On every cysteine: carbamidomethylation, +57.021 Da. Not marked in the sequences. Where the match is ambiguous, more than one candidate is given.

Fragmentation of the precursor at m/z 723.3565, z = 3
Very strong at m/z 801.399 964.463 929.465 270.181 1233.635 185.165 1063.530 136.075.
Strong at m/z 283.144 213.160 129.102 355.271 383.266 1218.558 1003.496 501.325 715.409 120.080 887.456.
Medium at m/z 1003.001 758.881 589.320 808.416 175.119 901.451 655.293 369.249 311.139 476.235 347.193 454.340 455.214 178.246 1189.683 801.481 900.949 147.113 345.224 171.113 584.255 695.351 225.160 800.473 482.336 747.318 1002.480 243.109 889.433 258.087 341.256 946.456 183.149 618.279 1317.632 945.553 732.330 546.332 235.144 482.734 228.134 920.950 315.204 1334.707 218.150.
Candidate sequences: {"YFGGGAVQMNIDDLADGIRR": 0.90}
Modifications: none; Chemical formula: C93H146N28O30S; Theoretical neutral mass: 2167.0480 Da; Error: -0.2 ppm; Explained intensity: 28%; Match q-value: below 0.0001
Peak identities:
- immonium F, 120.080
- immonium Y, 136.075
- y1, 175.119
- int(GAV), 228.134
- int(GGGA), 243.109
- a2, 283.144
- b2, 311.139
- y4, 501.325
- y13^2, 758.881
- y7, 800.473
- y14^2, 808.416
- y17^2, 900.949
- y17^2 iso1, 901.451
- y18-NH3^2, 920.950
- y18^2, 929.465
- y19^2, 1003.001
- y19^2 iso1, 1003.496
Probably co-isolated: LVGLVYPDLEEAK, charge 2, m/z 723.40; its peaks: y1 147.113, b2 213.160, y2 218.150, b3 270.181, y3 347.193, b4 383.266, y4 476.235, b5 482.336, y5 589.320, y7 801.399, y8 964.463, y9 1063.530, y11 1233.635

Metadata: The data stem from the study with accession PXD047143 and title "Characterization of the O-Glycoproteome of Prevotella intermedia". The biological material was derived from Prevotella intermedia ATCC 25611 = DSM 20706. The digest was prepared with trypsin. Mass spectrometer used: Orbitrap Fusion Lumos.